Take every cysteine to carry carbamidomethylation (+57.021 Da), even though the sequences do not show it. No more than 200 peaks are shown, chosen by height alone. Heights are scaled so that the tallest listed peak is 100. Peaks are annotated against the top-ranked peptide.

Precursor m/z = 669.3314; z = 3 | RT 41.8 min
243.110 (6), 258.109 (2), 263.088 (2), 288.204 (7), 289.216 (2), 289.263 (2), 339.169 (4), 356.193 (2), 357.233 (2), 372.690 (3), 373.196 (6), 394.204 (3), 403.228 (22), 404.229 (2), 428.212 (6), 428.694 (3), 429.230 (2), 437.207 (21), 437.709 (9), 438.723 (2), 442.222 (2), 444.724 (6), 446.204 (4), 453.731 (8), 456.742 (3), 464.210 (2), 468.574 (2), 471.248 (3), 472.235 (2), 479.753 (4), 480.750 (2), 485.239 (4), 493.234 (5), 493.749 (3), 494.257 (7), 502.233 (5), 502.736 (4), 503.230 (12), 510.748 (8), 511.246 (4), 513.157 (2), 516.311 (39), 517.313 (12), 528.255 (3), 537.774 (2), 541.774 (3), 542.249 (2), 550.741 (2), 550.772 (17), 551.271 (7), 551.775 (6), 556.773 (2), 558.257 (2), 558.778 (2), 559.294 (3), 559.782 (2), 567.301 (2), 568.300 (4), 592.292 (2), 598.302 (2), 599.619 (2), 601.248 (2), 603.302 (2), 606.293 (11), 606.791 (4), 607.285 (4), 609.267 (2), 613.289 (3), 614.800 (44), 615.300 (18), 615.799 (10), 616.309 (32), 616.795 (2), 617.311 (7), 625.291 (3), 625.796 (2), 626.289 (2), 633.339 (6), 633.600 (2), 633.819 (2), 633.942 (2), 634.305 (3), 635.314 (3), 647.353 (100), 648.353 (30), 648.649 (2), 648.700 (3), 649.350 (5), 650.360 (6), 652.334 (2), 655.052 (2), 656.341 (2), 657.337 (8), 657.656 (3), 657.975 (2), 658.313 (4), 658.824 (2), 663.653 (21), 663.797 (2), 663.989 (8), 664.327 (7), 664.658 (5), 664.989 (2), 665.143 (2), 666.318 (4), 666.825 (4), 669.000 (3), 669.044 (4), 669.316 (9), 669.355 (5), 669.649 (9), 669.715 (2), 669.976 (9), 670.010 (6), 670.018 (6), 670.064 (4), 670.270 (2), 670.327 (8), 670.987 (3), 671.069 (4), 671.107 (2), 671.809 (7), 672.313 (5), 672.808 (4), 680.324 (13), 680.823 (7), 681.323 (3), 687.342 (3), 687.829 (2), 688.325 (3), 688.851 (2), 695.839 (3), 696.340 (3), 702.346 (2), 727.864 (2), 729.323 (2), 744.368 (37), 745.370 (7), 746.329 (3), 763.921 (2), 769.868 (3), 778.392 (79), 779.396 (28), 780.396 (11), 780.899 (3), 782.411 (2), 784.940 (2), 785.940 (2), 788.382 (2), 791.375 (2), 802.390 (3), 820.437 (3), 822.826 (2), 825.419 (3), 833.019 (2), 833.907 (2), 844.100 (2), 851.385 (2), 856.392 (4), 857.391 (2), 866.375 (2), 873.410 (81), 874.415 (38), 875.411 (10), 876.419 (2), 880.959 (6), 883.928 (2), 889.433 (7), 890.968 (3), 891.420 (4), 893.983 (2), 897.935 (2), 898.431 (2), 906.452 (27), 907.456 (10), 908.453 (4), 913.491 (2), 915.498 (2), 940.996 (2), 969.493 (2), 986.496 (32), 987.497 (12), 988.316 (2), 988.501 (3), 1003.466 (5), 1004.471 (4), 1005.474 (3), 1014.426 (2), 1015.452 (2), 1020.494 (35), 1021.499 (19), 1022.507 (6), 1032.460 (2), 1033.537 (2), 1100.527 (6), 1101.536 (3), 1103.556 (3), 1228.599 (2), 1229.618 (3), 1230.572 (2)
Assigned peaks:
ion	m/z
y2	288.204
y3	403.228
y4	516.311
y5	647.353
y6	778.392
y7	906.452
y7^2+	453.731
y8	1020.494
y8^2+	510.748
y9^2+	567.301
y11^2+	695.839
b4	446.204
b5	503.230
b6	616.309
b7	744.368
b7^2+	372.690
b8	873.410
b8^2+	437.207
b9	986.496
b9^2+	493.749
b10	1100.527
b10^2+	550.772
b11	1228.599
b11^2+	614.800
b12^2+	680.324
b14^2+	802.390
y7-17	889.433
y7-18^2+	444.724
y8-17	1003.466
y8-17^2+	502.233
y9-17^2+	558.778
y11-17^2+	687.342
b5-18^2+	243.110
b6-18	598.302
b8-17	856.392
b8-18^2+	428.212
b8-17^2+	428.694
b9-17^2+	485.239
b10-18^2+	541.774
b10-17^2+	542.249
b11-17^2+	606.293
b12-17^2+	671.809
b15-17^2+	851.385
parent-17^3+	663.653
internal-QE	258.109
internal-MM	263.088
internal-INQ	356.193
y3 13C	404.229
b8^2+ 13C	437.709
y8-17^2+ 13C	502.736
y8^2+ 13C	511.246
y4 13C	517.313
b10^2+ 13C	551.271
b10^2+ 13C2	551.775
b11-17^2+ 13C	606.791
b11^2+ 13C	615.300
b11^2+ 13C2	615.799
b6 13C	617.311
y5 13C	648.353
y5 13C2	649.350
parent-17^3+ 13C	663.989
parent-17^3+ 13C2	664.327
parent-17^3+ 13C3	664.658
b12-17^2+ 13C	672.313
b12^2+ 13C	680.823
b12^2+ 13C2	681.323
y11^2+ 13C	696.340
b7 13C	745.370
y6 13C	779.396
y6 13C2	780.396
b8-17 13C	857.391
b8 13C	874.415
b8 13C2	875.411
b8 13C3	876.419
y7 13C	907.456
y7 13C2	908.453
b9 13C	987.497
b9 13C2	988.501
y8-17 13C	1004.471
y8-17 13C2	1005.474
y8 13C	1021.499
y8 13C2	1022.507
b10 13C	1101.536
Leading candidate: KGMEGLQEINQMMIDLR
Estimated confidence: secure
Also possible: nothing close
Modifications: none
Molecular formula: C83H144N24O27S3
Theoretical neutral mass: 2004.9795 Da
Mass error: -3.5 ppm
Matched intensity: 76%
Neutral mass: 2004.972 Da
Residues whose order the peaks leave open: K1-E4, L16-R17

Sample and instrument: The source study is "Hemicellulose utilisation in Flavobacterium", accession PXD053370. Organism of origin: Flavobacterium sp. F52. Experimental condition: material: whole cells; medium: minimal A medium with glucose. The proteins underwent trypsin digestion. MS/MS acquired on Orbitrap Fusion.